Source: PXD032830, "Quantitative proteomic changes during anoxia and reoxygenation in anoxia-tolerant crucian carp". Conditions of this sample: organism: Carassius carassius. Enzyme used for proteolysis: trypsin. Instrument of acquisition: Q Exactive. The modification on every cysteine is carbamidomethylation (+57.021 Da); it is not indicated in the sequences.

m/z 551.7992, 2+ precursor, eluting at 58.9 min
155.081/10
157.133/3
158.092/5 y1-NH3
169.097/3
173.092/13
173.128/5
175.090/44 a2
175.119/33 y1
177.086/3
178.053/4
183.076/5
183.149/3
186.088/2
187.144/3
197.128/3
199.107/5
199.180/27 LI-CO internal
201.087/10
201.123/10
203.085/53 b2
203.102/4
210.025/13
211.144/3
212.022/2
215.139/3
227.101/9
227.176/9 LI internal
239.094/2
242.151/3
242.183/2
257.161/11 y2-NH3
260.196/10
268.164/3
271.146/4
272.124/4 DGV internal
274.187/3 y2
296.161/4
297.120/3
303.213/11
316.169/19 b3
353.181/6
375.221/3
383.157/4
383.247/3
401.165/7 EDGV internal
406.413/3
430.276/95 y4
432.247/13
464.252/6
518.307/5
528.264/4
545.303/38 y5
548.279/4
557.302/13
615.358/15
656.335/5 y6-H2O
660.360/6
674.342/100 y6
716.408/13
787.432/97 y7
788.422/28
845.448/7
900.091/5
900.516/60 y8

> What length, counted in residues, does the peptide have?
10 residues.

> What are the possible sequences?
AMLIEDGVVR, probability 99%

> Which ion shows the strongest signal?
The signal at m/z 674.342 is annotated y6: the last 6 residues (EDGVVR), charge 1+.

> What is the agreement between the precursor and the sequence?
Calculated m/z: 551.7999; error: -1.3 ppm.